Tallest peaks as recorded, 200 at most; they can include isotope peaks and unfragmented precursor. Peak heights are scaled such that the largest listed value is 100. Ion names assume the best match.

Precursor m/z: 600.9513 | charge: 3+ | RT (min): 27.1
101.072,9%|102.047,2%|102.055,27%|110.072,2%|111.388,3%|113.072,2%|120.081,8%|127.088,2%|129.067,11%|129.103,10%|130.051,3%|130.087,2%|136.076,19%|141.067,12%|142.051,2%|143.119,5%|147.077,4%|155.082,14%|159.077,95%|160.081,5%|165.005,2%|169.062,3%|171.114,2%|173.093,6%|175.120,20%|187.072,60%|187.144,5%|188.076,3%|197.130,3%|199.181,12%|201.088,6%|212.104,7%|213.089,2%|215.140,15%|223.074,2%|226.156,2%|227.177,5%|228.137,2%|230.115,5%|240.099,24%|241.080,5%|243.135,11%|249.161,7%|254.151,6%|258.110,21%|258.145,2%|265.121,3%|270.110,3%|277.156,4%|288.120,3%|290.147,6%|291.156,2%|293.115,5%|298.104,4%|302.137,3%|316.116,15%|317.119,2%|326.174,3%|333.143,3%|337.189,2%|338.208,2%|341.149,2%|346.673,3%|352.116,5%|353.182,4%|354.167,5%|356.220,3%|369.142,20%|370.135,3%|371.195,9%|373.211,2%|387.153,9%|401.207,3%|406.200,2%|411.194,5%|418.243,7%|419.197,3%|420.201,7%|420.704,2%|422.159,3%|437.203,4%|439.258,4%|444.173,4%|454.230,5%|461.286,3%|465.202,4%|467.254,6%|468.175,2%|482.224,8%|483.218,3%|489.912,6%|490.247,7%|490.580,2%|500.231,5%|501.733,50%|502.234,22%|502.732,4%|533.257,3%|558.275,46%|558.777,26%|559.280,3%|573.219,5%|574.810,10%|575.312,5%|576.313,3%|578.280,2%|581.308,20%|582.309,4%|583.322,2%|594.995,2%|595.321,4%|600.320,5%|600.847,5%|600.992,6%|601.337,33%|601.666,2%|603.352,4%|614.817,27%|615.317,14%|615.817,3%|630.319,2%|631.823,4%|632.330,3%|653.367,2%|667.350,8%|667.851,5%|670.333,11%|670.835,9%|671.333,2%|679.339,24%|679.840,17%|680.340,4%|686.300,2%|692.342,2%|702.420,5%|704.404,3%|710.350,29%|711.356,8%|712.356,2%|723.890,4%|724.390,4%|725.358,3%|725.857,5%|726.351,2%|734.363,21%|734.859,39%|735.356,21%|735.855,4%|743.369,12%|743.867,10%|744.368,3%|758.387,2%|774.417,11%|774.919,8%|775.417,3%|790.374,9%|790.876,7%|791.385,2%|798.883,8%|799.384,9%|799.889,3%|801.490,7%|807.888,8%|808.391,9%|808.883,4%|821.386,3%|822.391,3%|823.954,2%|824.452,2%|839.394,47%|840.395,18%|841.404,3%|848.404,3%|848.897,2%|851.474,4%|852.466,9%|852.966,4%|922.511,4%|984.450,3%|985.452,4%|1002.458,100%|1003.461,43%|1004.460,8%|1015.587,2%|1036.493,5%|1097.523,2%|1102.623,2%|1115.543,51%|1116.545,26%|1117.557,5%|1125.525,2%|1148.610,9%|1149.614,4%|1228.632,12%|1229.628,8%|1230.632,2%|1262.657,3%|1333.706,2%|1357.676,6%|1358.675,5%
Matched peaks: y1 +R 175.120 | y2 +D 290.147 | y3 +K 418.243 | y4 +Y 581.308 | y4++ 291.156 | y5 +E 710.350 | y6 +E 839.394 | y6++ 420.201 | y7 +Y 1002.458 | y7++ 501.733 | y8 +I 1115.543 | y8++ 558.275 | y9 +I 1228.632 | y9++ 614.817 | y10 +E 1357.676 | y10++ 679.339 | y11++ +Q 743.369 | y12++ +E 807.888 | b2 +DA 187.072 | b3 +E 316.116 | b4 +Q 444.173 | b5 +E 573.219 | b6 +I 686.300 | y5-H2O 692.342 | y5-H2O++ 346.673 | y6-H2O 821.386 | y6-H2O++ 411.194 | y7-H2O 984.450 | y8-H2O 1097.523 | y10-H2O++ 670.333 | y11-H2O++ 734.363 | y11-NH3++ 734.859 | y12-H2O++ 798.883 | b2-H2O 169.062 | b3-H2O 298.104 | a2 159.077 | a3 288.120 | int. AE-CO 173.093 | int. II-CO 199.181 | int. AE 201.088 | int. EI-CO 215.140 | int. II 227.177 | int. EQ-CO 230.115 | int. EQ-H2O 240.099 | int. EI 243.135 | int. IY-CO 249.161 | int. EQ 258.110 | int. YE-CO 265.121 | int. IY 277.156 | int. YE 293.115 | int. EII-H2O 338.208 | int. QEI-H2O 353.182 | int. EII 356.220 | int. EQE-H2O 369.142 | int. QEI 371.195 | int. EQE 387.153 | int. IYE 406.200 | int. YEE 422.159 | immonium Q 101.072 | immonium E 102.055 | immonium Y 136.076 | a2 isotope 160.081 | b2 isotope 188.076 | b3 isotope 317.119 | y6++ isotope 420.704 | y7++ isotope 502.234 | y7++ 2nd isotope 502.732 | y8++ isotope 558.777 | y8++ 2nd isotope 559.280 | y4 isotope 582.309 | y9++ isotope 615.317 | y9++ 2nd isotope 615.817 | y10-H2O++ isotope 670.835 | y10-H2O++ 2nd isotope 671.333 | y10++ isotope 679.840 | y10++ 2nd isotope 680.340 | y5 isotope 711.356 | y5 2nd isotope 712.356 | y11-NH3++ isotope 735.356 | y11-NH3++ 2nd isotope 735.855 | y11++ isotope 743.867 | y11++ 2nd isotope 744.368 | y12-H2O++ isotope 799.384 | y12-H2O++ 2nd isotope 799.889 | y12++ isotope 808.391 | y6-H2O isotope 822.391 | y6 isotope 840.395 | y6 2nd isotope 841.404 | y7-H2O isotope 985.452 | y7 isotope 1003.461 | y7 2nd isotope 1004.460 | y8 isotope 1116.545 | y8 2nd isotope 1117.557 | y9 isotope 1229.628 | y9 2nd isotope 1230.632 | y10 isotope 1358.675
Leading candidate: DAEQEIIYEEYKDR, 0.99
Mods: none
Molecular formula: C78H117N19O30
Backbone bonds with an ion: 12 of 13
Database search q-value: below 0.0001

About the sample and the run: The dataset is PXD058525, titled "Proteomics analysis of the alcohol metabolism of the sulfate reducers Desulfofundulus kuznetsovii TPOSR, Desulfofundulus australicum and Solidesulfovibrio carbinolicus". The sample: material: cells; genotype: wild type; treatment: electron donor: methanol; dose: 20 mM; medium: sulfate basal medium with cobalt and vitamin B12; time: mid-exponential phase. Digestion was done with trypsin. Mass spectrometer Orbitrap Exploris 480, fragmentation HCD.